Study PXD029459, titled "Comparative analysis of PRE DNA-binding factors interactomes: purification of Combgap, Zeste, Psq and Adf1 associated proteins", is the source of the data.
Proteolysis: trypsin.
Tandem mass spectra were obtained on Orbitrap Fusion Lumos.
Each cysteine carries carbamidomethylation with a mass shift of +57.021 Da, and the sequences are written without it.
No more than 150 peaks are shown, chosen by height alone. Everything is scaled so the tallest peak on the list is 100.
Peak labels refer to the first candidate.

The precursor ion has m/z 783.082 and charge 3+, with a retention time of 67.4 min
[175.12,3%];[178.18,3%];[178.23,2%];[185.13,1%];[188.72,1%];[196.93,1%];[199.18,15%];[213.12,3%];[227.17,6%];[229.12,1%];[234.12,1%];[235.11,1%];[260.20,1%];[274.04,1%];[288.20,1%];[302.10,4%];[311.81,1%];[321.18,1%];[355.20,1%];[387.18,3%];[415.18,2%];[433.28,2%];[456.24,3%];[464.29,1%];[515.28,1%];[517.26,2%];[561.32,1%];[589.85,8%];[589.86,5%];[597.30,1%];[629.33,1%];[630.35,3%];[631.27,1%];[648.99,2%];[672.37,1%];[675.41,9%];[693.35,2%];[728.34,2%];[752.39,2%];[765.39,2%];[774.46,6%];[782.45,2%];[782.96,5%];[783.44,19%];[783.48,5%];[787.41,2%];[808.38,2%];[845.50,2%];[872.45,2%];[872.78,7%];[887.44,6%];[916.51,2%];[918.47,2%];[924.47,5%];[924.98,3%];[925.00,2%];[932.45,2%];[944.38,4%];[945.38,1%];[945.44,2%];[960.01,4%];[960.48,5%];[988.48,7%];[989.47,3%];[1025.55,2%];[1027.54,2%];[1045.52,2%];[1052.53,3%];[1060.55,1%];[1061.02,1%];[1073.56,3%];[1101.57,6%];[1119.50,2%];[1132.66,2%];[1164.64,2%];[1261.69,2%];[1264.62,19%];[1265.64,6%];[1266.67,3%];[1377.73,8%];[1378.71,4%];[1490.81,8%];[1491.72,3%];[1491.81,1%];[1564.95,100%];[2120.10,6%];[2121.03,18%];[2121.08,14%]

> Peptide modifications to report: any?
None.

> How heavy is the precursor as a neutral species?
The m/z less the proton mass (1.00728), all multiplied by 3, is 2346.224 Da.

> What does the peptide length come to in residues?
It contains 23 residues.

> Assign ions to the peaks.
1264.62 -> y_12+, 199.18 -> a_2+, 2121.08 -> y_21+, 1490.81 -> y_14+, 1377.73 -> y_13+, 988.48 -> y_10+, 1101.57 -> y_11+, 887.44 -> y_9+, 227.17 -> b_2+, 924.47 -> y_18++, 960.01 -> y_19++, 1052.53 -> y_21-NH3++, 693.35 -> y_7+, 464.29 -> y_4+, 1061.02 -> y_21++, 260.20 -> y_2+, 1491.81 -> y_14+ iso1

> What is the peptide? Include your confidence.
LLSDAGSNVLIYLTGHGGDGFLK
Estimated confidence: 0.99